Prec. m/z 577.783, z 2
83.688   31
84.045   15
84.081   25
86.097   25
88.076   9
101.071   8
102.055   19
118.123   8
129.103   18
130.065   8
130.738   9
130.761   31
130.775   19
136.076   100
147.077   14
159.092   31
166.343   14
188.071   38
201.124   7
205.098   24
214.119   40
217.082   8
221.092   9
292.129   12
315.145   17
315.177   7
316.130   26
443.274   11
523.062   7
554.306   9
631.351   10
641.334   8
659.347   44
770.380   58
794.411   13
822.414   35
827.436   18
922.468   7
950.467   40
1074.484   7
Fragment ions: 84.045 = immonium E-H2O | 84.081 = immonium K-NH3 | 101.071 = immonium Q | 102.055 = immonium E | 136.076 = immonium Y | 159.092 = immonium W | 205.098 = y(1) | 315.145 = y(2)-H2O | 315.177 = b(3) | 316.130 = y(2)-NH3 | 443.274 = b(4) | 631.351 = a(6) | 641.334 = b(6)-H2O | 659.347 = b(6) | 794.411 = a(7) | 822.414 = b(7) | 950.467 = b(8)
Matches:
1. RSAKSEYQW	99%
PTMs: none; Chemical formula: C51H75N15O16; Calculated mass: 1153.5516 Da; Backbone bonds with an ion: 5 of 8; From protein: Centrosomal protein of 78 kDa (CEP78, Q5JTW2); Position in protein: 314-322; Taxon: Homo sapiens

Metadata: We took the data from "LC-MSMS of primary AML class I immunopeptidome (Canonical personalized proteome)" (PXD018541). Sample organism: Homo sapiens. Enzyme field: none; sample not digested. Data were collected on Q Exactive HF.